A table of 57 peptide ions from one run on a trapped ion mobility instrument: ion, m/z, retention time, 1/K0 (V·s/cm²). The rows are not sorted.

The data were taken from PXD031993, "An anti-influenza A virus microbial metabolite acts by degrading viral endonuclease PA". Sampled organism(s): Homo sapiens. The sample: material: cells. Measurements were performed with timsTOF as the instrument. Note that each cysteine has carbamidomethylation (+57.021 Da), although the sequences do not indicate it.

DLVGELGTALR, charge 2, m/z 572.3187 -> 1/K0 0.896, RT 65.9 min
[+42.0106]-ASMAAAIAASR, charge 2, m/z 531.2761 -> 1/K0 0.905, RT 55.5 min
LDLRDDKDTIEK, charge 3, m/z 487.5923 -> 1/K0 0.830, RT 17.7 min
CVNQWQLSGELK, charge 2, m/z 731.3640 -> 1/K0 1.012, RT 43.9 min
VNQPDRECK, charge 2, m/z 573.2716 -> 1/K0 0.895, RT 6.5 min
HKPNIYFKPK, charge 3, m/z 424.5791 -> 1/K0 0.761, RT 9.1 min
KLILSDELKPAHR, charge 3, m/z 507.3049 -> 1/K0 0.843, RT 22.5 min
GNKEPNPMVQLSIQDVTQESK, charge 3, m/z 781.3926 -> 1/K0 0.934, RT 50.7 min
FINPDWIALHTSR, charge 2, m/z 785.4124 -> 1/K0 1.079, RT 55.8 min
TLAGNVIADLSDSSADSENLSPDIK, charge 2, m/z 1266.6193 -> 1/K0 1.329, RT 72.3 min
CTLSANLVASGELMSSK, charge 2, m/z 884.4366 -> 1/K0 1.137, RT 54.3 min
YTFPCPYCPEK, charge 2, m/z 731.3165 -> 1/K0 1.014, RT 42.6 min
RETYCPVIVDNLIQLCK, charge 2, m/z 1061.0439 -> 1/K0 1.208, RT 66.2 min
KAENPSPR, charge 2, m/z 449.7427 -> 1/K0 0.798, RT 1.3 min
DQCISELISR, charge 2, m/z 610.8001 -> 1/K0 0.935, RT 43.5 min
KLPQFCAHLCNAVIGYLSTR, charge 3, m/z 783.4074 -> 1/K0 0.956, RT 65.6 min
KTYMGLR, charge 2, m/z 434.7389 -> 1/K0 0.821, RT 12.6 min
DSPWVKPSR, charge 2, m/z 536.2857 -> 1/K0 0.886, RT 16.0 min
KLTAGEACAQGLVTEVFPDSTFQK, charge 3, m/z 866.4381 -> 1/K0 0.987, RT 63.2 min
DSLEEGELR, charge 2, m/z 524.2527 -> 1/K0 0.889, RT 21.5 min
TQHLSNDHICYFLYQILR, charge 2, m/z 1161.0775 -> 1/K0 1.262, RT 74.3 min
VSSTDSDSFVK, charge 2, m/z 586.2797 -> 1/K0 0.887, RT 16.9 min
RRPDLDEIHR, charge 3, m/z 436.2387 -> 1/K0 0.768, RT 9.4 min
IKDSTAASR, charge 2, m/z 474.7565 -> 1/K0 0.809, RT 2.7 min
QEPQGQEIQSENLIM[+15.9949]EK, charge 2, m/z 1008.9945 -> 1/K0 1.173, RT 32.4 min
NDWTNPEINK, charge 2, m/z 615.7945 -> 1/K0 0.917, RT 26.3 min
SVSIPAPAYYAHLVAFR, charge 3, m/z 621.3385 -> 1/K0 0.956, RT 70.5 min
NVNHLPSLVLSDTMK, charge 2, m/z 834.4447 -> 1/K0 1.107, RT 51.4 min
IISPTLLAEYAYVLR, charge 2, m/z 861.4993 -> 1/K0 1.124, RT 85.6 min
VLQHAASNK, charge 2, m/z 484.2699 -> 1/K0 0.824, RT 2.5 min
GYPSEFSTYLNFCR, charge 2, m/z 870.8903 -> 1/K0 1.076, RT 66.7 min
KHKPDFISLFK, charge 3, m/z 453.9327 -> 1/K0 0.795, RT 36.5 min
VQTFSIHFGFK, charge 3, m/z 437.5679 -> 1/K0 0.775, RT 56.3 min
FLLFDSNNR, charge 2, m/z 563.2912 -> 1/K0 0.900, RT 56.8 min
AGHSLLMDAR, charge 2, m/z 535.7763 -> 1/K0 0.900, RT 19.3 min
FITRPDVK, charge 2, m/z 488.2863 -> 1/K0 0.862, RT 15.7 min
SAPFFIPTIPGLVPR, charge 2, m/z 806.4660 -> 1/K0 1.057, RT 86.5 min
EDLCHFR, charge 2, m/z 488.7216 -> 1/K0 0.842, RT 15.8 min
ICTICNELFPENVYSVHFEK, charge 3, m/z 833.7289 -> 1/K0 1.009, RT 68.1 min
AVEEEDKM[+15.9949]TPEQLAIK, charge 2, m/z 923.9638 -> 1/K0 1.129, RT 24.9 min
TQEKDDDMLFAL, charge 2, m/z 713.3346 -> 1/K0 0.994, RT 67.3 min
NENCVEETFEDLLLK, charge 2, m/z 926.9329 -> 1/K0 1.111, RT 82.8 min
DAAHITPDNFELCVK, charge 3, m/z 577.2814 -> 1/K0 0.831, RT 50.1 min
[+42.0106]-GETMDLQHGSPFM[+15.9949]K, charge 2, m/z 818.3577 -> 1/K0 1.062, RT 27.6 min
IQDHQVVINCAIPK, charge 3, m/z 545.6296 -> 1/K0 0.851, RT 31.2 min
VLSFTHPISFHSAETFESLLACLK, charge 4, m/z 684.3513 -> 1/K0 0.955, RT 81.7 min
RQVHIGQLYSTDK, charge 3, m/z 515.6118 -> 1/K0 0.811, RT 17.3 min
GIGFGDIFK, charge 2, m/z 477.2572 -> 1/K0 0.815, RT 65.1 min
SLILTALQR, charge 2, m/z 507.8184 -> 1/K0 0.862, RT 52.6 min
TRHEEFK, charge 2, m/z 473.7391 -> 1/K0 0.835, RT 1.9 min
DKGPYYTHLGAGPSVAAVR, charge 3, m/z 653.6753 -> 1/K0 0.912, RT 33.2 min
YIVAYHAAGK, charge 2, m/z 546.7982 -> 1/K0 0.882, RT 16.4 min
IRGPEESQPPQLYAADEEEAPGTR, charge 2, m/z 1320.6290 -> 1/K0 1.321, RT 34.1 min
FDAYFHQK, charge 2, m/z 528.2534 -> 1/K0 0.884, RT 20.5 min
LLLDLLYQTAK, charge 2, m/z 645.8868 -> 1/K0 0.976, RT 78.9 min
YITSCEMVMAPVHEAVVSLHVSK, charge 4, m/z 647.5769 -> 1/K0 0.933, RT 65.2 min
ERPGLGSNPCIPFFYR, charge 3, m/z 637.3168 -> 1/K0 0.850, RT 60.5 min